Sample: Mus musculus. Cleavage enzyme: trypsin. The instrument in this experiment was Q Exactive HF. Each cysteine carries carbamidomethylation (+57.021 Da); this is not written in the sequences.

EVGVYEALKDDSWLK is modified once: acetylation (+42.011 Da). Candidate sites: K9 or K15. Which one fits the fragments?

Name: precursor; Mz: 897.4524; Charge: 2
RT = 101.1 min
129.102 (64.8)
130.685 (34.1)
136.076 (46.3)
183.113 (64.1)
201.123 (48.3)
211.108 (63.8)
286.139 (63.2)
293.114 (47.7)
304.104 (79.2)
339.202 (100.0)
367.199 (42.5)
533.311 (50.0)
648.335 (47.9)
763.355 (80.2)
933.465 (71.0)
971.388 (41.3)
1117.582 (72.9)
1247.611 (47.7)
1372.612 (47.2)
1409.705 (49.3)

The modification sits at K9, so the peptide is EVGVYEALK(ac)DDSWLK. K9 fits y4 at 533.311, y5 at 648.335 and y6 at 763.355; the alternative, K15, fails to.

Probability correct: 0.99
Assigned peaks:
- y1-H2O, 129.102
- Y immonium, 136.076
- a2, 201.123
- b2-H2O, 211.108
- b3, 286.139
- int. YE, 293.114
- b4-H2O, 367.199
- y4, 533.311
- y5, 648.335
- y6, 763.355
- y7, 933.465
- y9, 1117.582
- y11, 1409.705